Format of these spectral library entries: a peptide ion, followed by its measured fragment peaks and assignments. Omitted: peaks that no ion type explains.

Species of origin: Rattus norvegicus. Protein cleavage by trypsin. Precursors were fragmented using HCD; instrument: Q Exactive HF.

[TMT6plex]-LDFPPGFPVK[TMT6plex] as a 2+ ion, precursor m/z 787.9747
120.08 87 immonium F
155.08 6 internal PG
230.17 92 tag ion
315.26 12 a1+
343.26 31 b1+
376.28 80 y1+
458.28 100 b2+
485.80 19 y7++
572.40 54 y3+
577.36 14 a3+
605.35 55 b3+
702.40 19 b4+
776.48 7 y5+
778.97 10 p-H2O++
856.48 7 b6+
873.54 23 y6+
970.59 53 y7+
975.55 7 a7+
1003.55 15 b7+
1117.66 17 y8+
1232.70 7 y9+
Chance of being right: 99%